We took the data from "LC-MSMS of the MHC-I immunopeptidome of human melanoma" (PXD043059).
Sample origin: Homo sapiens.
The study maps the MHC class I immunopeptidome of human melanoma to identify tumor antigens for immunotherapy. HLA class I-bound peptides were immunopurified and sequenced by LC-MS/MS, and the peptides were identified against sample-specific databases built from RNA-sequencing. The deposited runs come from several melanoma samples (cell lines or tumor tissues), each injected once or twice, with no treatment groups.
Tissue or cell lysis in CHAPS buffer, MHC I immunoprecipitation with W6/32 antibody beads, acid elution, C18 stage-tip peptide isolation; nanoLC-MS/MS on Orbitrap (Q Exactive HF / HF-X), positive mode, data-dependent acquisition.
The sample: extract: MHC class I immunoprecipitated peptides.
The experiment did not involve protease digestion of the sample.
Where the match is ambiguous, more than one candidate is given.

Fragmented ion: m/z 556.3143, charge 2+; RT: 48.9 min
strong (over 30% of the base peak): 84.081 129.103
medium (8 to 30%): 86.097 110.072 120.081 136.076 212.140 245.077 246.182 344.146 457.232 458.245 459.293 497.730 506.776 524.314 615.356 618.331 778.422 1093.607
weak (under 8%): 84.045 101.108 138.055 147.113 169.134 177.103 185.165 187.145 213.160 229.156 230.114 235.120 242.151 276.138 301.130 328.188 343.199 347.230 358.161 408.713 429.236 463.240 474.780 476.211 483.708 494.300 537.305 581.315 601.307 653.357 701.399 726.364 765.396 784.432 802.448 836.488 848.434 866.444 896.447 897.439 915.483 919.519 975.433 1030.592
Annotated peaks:
246.182 → y2+ +KV
347.230 → y3+ +T
494.300 → y4+ +F
836.488 → y7+ +TQL
276.138 → b2+ +KM[Oxidation]
618.331 → b5+ +TQL
765.396 → b6+ +F
866.444 → b7+ +T
229.156 → y2-NH3+
212.140 → b2-CH4SO+
601.307 → b5-NH3+
701.399 → b6-CH4SO+
802.448 → b7-CH4SO+
848.434 → b7-H2O+
101.108 → a1+
524.314 → parent-CH4SO++
84.045 → imm. Q-NH3
84.081 → imm. K-NH3
86.097 → imm. L/I
120.081 → imm. F
Candidates, best first:
  KM[Oxidation]TQLFTKV | 0.99
Formula: C50H86N12O14S
Calculated monoisotopic mass: 1110.6107 Da
Mass error: +3.0 ppm
Explained intensity: 34%
Bonds covered: 4 of 8
Order not fixed by the main ion series: K1-M2, T3-L5, K8-V9